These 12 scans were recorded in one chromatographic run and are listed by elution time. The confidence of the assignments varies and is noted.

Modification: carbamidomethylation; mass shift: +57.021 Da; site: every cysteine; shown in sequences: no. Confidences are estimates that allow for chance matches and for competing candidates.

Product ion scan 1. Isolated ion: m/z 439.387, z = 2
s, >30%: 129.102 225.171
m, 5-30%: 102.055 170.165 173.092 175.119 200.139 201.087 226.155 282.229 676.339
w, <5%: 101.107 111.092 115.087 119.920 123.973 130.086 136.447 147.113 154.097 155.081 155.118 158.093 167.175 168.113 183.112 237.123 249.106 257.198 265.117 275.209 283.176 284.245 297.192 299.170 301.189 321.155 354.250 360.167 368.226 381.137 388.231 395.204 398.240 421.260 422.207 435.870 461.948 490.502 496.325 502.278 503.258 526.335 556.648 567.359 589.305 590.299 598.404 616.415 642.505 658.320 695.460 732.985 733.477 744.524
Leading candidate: no peptide assigned

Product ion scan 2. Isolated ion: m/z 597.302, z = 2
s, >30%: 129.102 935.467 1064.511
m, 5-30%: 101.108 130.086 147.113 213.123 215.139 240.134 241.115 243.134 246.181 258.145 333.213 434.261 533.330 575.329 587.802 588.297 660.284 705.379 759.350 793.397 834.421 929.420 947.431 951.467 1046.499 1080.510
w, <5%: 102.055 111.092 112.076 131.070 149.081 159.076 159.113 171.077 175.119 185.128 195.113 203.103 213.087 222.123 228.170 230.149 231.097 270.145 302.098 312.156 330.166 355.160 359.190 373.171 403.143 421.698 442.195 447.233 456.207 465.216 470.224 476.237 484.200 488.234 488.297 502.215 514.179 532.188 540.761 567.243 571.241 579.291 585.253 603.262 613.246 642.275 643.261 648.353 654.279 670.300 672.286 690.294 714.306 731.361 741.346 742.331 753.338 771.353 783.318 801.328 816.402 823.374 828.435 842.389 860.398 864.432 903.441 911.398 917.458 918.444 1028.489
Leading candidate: IESASMSGAGRK
Probability: 95%
PTMs: none | Theoretical neutral mass: 1192.5870 Da | Share of listed intensity explained: 38% | Species: Homo sapiens
Peak identities:
129.10 y1-H2O+
147.11 y1+
951.47 y10+
130.09 y1-NH3+
588.30 p-H2O++
215.14 a2+
793.40 y8+
575.33 y6+
243.13 b2+
1080.51 y11+
101.11 immonium K
864.43 y9+
476.24 y10++
488.30 y5+
330.17 b3+
102.06 immonium E
312.16 b3-H2O+
488.23 b5+
540.76 y11++
470.22 b5-H2O+

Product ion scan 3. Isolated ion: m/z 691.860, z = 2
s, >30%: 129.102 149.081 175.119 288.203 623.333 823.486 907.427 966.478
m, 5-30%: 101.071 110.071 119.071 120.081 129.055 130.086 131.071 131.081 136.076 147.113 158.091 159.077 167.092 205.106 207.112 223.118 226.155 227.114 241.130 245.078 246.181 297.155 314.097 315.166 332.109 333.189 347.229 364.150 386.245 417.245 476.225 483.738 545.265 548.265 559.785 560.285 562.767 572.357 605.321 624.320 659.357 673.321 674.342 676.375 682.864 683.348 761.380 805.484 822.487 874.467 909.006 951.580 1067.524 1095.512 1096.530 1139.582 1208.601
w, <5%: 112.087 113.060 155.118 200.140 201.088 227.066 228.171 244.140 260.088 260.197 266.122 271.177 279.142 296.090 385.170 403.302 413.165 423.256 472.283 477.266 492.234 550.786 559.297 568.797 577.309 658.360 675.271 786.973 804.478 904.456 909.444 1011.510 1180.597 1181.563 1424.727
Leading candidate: SRGAHLASADELR
Probability: 90%
PTMs: none | Theoretical neutral mass: 1381.7062 Da | Share of listed intensity explained: 28% | Species: Homo sapiens
Peak identities:
966.48 b10+
288.20 y2+
175.12 y1+
417.25 y3+
683.35 p-NH3++
1095.51 b11+
682.86 p-H2O++
110.07 immonium H
1139.58 y11+
761.38 y7+
874.47 y8+
605.32 b6-NH3+
548.27 b11++
227.11 b2-NH3+
483.74 b10++
1208.60 b12+
158.09 y1-NH3+
1067.52 a11+
673.32 y6-NH3+
271.18 y2-NH3+
1011.51 y9+
492.23 b5-NH3+
244.14 b2+
266.12 internal GAH
112.09 immonium R-NH3

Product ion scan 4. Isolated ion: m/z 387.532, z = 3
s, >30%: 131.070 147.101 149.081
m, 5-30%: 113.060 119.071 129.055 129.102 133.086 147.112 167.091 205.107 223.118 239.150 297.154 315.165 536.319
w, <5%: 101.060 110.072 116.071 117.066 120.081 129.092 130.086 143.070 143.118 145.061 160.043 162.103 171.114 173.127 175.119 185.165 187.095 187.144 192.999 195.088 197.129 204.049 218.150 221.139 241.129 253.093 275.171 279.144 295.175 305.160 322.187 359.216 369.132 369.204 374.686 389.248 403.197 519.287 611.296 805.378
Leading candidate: unidentified

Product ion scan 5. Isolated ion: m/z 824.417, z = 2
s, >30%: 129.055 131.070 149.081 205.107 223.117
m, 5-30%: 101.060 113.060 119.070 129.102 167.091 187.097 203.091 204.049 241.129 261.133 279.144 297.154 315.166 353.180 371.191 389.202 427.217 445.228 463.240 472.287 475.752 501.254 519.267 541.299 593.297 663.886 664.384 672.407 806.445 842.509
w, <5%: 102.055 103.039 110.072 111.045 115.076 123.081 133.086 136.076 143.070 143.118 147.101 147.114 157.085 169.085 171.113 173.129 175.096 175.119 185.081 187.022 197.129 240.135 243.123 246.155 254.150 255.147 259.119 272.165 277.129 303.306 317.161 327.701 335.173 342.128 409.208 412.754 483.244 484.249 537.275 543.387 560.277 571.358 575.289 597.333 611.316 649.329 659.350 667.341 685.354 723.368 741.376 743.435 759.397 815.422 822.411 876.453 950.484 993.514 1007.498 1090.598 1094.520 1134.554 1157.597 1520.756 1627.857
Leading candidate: no peptide assigned

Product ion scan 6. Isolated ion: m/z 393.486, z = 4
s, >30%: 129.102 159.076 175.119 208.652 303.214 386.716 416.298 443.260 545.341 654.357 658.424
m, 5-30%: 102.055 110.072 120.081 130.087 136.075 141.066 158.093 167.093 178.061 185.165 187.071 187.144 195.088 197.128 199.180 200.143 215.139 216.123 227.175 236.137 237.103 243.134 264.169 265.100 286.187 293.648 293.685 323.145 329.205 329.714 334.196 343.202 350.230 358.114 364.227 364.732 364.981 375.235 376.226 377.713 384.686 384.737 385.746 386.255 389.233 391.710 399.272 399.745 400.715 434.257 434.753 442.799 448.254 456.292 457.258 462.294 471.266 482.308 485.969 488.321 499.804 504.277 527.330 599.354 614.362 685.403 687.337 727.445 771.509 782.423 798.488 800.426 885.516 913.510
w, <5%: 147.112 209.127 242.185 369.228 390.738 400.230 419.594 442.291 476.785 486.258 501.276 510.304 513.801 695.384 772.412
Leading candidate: no peptide assigned

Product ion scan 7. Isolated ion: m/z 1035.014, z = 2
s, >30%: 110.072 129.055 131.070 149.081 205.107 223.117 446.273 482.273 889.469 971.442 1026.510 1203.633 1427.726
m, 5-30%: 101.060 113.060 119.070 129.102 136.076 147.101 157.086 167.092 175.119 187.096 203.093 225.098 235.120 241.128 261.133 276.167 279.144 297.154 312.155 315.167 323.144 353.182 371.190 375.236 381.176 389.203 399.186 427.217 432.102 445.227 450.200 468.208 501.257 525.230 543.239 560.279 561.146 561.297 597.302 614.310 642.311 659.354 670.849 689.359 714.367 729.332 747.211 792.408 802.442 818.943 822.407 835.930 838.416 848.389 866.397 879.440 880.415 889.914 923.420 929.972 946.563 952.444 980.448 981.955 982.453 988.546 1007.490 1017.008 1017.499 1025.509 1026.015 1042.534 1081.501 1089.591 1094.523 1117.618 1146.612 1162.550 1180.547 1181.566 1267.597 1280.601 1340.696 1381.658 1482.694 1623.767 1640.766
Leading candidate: [Gln->pyro-Glu]-QVTSSGVSHGGTVSLQDAVTR
Probability: 99%
PTMs: cyclisation to pyroglutamate on the N-terminus | Theoretical neutral mass: 2068.0185 Da | Share of listed intensity explained: 45% | Species: Homo sapiens
Peak identities:
1203.63 y12+
446.27 y4+
1026.51 p-NH3++
1427.73 y14+
889.47 y8+
110.07 immonium H
1340.70 y13+
525.23 b6-H2O+
670.85 y13++
1146.61 y11+
175.12 y1+
1026.02 p-H2O++
714.37 y14++
866.40 b9+
988.55 y9+
848.39 b9-H2O+
371.19 a4+
399.19 b4+
689.36 y6+
561.30 y5+
225.10 internal SH
923.42 b10+
381.18 b4-H2O+
276.17 y2+
642.31 b7+
543.24 b6+
312.16 b3+
879.44 y18++
1623.77 b17+
1089.59 y10+
802.44 y7+
1180.55 b13+
1162.55 b13-H2O+
835.93 y17++
468.21 b5-H2O+
792.41 y16++
952.44 a11+
315.17 internal GGTV
1081.50 b12+
729.33 b8+
980.45 b11+
929.97 y19++
375.24 y3+
1267.60 b14+

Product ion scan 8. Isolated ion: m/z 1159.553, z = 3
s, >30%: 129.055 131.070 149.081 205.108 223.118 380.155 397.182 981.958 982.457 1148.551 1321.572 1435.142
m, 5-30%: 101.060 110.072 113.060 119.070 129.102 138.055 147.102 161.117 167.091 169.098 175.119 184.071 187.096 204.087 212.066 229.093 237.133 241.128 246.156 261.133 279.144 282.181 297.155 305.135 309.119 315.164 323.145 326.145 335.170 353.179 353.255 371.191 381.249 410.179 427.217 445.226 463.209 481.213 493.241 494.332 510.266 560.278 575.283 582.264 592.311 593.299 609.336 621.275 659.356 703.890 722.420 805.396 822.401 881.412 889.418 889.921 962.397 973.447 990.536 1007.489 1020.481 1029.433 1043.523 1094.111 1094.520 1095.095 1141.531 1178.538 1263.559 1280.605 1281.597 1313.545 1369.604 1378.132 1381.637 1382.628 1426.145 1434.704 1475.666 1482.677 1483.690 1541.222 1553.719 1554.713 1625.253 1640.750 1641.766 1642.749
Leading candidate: no peptide assigned

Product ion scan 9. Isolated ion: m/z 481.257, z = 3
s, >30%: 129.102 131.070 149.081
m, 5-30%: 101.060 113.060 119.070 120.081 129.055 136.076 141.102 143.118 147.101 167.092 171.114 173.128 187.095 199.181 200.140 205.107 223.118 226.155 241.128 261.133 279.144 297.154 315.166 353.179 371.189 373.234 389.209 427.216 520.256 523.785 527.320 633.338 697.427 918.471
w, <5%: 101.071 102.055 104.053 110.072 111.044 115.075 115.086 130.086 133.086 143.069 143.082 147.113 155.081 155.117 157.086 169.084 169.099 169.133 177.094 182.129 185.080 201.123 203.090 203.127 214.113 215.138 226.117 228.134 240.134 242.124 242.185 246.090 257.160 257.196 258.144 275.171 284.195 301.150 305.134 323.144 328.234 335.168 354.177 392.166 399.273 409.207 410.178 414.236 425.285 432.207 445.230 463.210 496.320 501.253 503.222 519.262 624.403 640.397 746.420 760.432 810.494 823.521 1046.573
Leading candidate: no reliable match
Seems to contain ions of: GLILKGDILMNQK (3+, m/z 481.62): y1+ 147.11, b2+ 171.11, y2+ 275.17, b3+ 284.20, y4+ 520.26, y5+ 633.34, b7+ 697.43, y6+ 746.42, y8+ 918.47, y9+ 1046.57

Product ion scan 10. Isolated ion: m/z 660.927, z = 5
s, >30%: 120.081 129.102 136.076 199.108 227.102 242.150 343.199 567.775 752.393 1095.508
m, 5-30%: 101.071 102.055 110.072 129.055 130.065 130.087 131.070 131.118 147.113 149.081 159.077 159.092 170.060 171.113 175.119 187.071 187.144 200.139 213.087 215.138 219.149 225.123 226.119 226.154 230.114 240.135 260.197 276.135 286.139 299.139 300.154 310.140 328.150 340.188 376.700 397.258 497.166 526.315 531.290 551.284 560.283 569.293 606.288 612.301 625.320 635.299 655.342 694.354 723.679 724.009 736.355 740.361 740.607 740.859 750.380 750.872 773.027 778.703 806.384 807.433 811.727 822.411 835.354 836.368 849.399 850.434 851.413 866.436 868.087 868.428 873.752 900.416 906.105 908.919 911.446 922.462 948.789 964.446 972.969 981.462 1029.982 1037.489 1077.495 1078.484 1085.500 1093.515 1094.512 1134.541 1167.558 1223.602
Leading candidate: IQTPELGEVFQNKDSDYLKNDNPEEHLK
Probability: 99%
PTMs: none | Theoretical neutral mass: 3299.5946 Da | Share of listed intensity explained: 64% | Species: Homo sapiens
Peak identities:
129.10 y1-H2O+
242.15 b2+
752.39 y6+
136.08 immonium Y
120.08 immonium F
1095.51 y9+
227.10 internal PE
343.20 b3+
199.11 internal TP
376.70 y6++
569.29 b5+
102.06 immonium E
873.75 y22+++
110.07 immonium H
187.07 internal GE
225.12 b2-NH3+
328.15 internal TPE
778.70 y19+++
866.44 y7+
981.46 y8+
551.28 b5-H2O+
811.73 y20+++
851.41 y14++
397.26 y3+
908.92 y15++
340.19 internal PEL
750.38 y12++
612.30 y10++
260.20 y2+
147.11 y1+
911.45 y23+++
1029.98 y17++
171.11 internal LG
1223.60 y10+
276.14 internal FQ
230.11 internal QT
655.34 y5+
850.43 b8-H2O+
900.42 y15-NH3++
286.14 internal GEV
625.32 internal PELGEV
1077.50 y9-H2O+
300.15 internal ELG
101.07 immonium Q
606.29 y15+++
964.45 y8-NH3+
310.14 internal TPE-H2O
1078.48 y9-NH3+
972.97 y16++
130.09 y1-NH3+
1167.56 y19++
1085.50 y18-NH3++
159.08 internal GE-CO
849.40 y7-NH3+

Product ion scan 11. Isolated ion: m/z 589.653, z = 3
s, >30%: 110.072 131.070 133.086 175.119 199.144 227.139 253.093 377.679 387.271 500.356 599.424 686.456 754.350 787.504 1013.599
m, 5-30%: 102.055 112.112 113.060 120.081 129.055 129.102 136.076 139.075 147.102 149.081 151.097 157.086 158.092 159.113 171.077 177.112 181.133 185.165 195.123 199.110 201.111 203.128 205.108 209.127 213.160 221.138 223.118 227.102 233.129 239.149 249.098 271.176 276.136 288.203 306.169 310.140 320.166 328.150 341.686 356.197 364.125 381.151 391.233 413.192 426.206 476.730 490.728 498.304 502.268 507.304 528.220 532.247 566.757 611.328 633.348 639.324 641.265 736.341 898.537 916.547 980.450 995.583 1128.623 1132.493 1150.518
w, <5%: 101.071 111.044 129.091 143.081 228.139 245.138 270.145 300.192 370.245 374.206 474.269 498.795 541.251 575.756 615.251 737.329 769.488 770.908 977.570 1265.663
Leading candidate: none found

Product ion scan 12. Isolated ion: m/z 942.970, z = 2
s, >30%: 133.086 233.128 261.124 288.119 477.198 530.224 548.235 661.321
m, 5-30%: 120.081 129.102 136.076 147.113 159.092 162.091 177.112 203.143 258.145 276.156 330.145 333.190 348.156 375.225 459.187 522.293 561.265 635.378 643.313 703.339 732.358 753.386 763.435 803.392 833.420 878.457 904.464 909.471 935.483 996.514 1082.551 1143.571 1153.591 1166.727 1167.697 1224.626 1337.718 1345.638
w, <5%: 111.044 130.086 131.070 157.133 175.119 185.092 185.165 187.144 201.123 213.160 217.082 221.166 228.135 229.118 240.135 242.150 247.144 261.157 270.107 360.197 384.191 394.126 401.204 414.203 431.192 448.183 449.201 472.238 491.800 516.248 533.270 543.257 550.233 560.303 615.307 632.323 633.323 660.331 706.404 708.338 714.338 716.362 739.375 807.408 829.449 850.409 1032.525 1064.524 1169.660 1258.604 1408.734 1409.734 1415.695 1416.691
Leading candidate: no confident match

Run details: The biological material was derived from Homo sapiens. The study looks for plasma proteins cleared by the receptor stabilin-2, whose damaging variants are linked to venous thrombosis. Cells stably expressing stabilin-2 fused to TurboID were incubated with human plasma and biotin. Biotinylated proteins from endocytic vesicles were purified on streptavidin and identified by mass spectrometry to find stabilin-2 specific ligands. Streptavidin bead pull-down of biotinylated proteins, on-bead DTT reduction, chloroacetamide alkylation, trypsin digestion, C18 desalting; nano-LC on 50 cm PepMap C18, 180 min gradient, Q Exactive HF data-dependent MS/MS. Conditions of this sample: material: cultured cells incubated with human plasma; treatment: human plasma and biotin (TurboID proximity labeling); extract: streptavidin pull-down of biotinylated proteins. Proteins were subjected to digestion with trypsin. Which fragmentation method? HCD.